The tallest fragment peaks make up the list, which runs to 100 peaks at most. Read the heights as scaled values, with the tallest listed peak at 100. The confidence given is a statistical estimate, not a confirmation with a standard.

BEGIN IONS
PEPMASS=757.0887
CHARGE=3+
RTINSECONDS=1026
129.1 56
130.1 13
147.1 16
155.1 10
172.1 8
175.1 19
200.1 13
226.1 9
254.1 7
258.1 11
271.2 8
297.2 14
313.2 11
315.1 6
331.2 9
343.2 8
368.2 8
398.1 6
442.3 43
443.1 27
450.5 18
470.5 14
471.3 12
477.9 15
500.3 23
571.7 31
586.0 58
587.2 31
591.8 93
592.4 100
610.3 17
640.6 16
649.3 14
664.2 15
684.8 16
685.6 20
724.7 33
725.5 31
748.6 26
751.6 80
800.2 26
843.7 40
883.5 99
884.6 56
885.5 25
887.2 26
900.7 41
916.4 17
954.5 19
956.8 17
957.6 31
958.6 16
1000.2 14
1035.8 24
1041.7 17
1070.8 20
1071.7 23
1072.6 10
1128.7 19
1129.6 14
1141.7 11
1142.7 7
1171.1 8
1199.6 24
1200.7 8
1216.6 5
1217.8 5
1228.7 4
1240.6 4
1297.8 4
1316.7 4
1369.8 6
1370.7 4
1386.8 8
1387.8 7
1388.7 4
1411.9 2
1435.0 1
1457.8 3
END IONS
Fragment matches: [(147.1, "y1"), (500.3, "y5"), (883.5, "y9"), (442.3, "y9^2+"), (954.5, "y10"), (477.9, "y10^2+"), (1041.7, "y11"), (1128.7, "y12"), (1199.6, "y13"), (1369.8, "y15"), (843.7, "y18^2+"), (956.8, "y20^2+"), (1000.2, "y21^2+"), (1035.8, "y22^2+"), (200.1, "b2"), (271.2, "b3"), (343.2, "b7^2+"), (957.6, "b10"), (1070.8, "b11"), (1141.7, "b12"), (571.7, "b12^2+"), (1228.7, "b13"), (1386.8, "b15"), (129.1, "y1-H2O"), (258.1, "y2-NH3"), (254.1, "b3-NH3"), (1297.8, "b14-H2O"), (172.1, "a2"), (685.6, "y15^2+ or b7"), (884.6, "y9 M+1"), (958.6, "b10 M+1"), (1129.6, "y12 M+1"), (1142.7, "b12 M+1"), (1200.7, "y13 M+1"), (1370.7, "y15 M+1"), (1387.8, "b15 M+1")]
Putative IDs:
#1 KAASLLTQSGLASSAPAKSPGAQK (confidence 99%)
Modified residues: none | Elemental formula: C97H169N29O33 | Calculated monoisotopic mass: 2268.2438 Da | Error: +0.2 ppm | Source protein: Ribosomal L1 domain-containing protein 1 (Rsl1d1, Q3TLJ3) | Species: Mus musculus | Measured neutral mass: 2268.244 Da | Order not shown by the fragments: K1-A2, Q8-S9, P16-S19, P20-Q23

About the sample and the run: Sample organism: Mus musculus. Recorded for this sample: strain: TX1072 female embryonic stem cell line or derived clone; material: embryonic stem cell nuclear extract; extract: anti-FLAG immunoprecipitation, on-bead digest. Digestion: trypsin. These are HCD spectra acquired on Orbitrap Fusion. Low-resolution MS/MS; allow 0.5 m/z on fragment masses.